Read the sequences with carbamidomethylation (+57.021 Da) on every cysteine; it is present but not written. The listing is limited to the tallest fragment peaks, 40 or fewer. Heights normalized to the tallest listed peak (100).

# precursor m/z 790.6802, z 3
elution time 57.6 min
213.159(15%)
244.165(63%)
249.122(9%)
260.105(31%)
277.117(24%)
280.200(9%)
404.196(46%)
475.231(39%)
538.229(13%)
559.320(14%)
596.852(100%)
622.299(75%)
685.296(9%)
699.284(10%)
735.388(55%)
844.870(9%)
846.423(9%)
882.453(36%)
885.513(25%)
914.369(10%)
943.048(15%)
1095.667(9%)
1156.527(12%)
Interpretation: MQYGDLTEFENCFLFACPK - 0.90
PTMs: only the fixed ones
Mass error: +0.9 ppm
Backbone bonds with an ion: 8 of 18
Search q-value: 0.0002
From protein: Eukaryotic translation initiation factor 3 subunit L (NEZAVI_LOCUS8420, A0A9P0HB90)
Observed mass: 2369.019 Da
Residues whose order the peaks leave open: M1-Q2, Y3-E10, N11-C12, P18-K19
Marked peaks: 244.165 [y2], 249.122 [int. EF-CO], 260.105 [b2], 277.117 [int. EF], 404.196 [y3], 475.231 [y4], 622.299 [y5], 735.388 [y6], 882.453 [y7], 1156.527 [y9]

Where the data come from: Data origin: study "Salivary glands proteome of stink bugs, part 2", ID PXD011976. Sample organism: Nezara viridula. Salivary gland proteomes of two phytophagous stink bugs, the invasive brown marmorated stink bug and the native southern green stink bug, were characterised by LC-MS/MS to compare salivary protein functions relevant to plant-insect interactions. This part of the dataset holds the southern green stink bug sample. The digest was prepared with trypsin. MS instrument: Q Exactive Plus.